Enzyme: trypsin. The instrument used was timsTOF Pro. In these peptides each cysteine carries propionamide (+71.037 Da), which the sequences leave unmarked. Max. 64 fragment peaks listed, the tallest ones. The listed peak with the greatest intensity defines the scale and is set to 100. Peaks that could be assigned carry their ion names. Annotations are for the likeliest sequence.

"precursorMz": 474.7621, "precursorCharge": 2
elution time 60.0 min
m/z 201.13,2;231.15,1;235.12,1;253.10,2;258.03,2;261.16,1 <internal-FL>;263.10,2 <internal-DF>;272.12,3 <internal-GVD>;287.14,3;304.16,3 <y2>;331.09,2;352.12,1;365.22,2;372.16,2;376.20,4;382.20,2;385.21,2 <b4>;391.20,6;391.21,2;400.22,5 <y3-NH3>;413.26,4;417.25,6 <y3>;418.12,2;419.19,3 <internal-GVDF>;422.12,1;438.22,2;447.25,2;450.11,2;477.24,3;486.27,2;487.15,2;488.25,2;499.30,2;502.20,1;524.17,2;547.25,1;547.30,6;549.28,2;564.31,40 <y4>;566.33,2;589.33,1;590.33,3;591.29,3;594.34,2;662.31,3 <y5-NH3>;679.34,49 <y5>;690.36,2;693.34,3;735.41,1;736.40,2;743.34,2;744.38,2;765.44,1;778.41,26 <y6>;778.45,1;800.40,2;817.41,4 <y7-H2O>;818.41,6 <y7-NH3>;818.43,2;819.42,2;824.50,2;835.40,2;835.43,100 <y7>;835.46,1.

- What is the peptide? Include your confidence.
    IGVDFLER, 99%

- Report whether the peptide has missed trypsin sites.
  Zero.

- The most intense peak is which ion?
  The peak at m/z 835.43 is the ion y7, which here means the last 7 residues (GVDFLER), charge 1+.